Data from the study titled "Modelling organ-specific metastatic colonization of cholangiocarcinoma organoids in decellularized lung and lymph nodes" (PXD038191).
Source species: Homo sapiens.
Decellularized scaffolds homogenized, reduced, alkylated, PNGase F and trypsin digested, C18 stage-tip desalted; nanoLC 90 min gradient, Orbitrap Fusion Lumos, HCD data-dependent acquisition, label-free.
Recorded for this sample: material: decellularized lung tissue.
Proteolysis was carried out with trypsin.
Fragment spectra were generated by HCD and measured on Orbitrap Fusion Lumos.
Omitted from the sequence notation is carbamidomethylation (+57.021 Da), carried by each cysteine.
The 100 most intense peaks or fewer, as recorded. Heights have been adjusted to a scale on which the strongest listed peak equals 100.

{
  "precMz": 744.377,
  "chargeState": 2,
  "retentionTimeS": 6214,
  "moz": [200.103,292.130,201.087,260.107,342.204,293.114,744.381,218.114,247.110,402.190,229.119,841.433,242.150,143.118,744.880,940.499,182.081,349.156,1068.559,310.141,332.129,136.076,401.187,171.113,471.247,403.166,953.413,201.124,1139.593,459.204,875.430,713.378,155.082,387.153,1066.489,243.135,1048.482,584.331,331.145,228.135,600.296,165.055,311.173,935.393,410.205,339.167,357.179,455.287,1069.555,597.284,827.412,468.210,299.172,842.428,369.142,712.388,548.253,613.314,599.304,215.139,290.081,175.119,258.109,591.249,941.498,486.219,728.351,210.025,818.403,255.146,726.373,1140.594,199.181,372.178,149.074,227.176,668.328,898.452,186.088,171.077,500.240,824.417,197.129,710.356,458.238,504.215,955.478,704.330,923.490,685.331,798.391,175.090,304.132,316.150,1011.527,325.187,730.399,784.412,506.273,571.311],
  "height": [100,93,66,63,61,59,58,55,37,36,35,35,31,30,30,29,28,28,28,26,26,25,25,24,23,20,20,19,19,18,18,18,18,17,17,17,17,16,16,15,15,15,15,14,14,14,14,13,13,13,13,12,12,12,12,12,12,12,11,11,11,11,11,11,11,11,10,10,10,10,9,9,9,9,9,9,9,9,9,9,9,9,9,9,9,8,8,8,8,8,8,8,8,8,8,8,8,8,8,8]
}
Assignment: LDLLEEQVAGAMQA
Match confidence: 99%
Other possibilities: n/a
Calculated mass: 1486.7337 Da
Share of listed intensity explained: 47%
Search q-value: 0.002
Source protein: EMILIN-1 (EMILIN1, Q9Y6C2)
Position in protein: 464-477
Neutral mass: 1486.739 Da
Specificity: one end was not made by the enzyme
Stretches of unproven order: L1-D2, A9-G10, Q13-A14
Peaks accounted for:
200.10: y2-H2O
201.09: y2-NH3
201.12: a2
218.11: y2
228.14: VAG internal
229.12: b2
260.11: GAM internal
299.17: QVA internal
331.15: y3-H2O
332.13: y3-NH3
339.17: EQV-H2O internal
342.20: b3
349.16: y3
357.18: EQV internal
369.14: EEQ-H2O internal
372.18: LEE internal
387.15: EEQ internal
403.17: y4-NH3
455.29: b4
471.25: DLLE internal
486.22: EEQV internal
500.24: LEEQ internal
548.25: y6
584.33: b5
713.38: b6
744.38: p++
744.88: p++ iso1
841.43: b7
940.50: b8
941.50: b8 iso1
1068.56: b10
1069.56: b10 iso1
1139.59: b11
1140.59: b11 iso1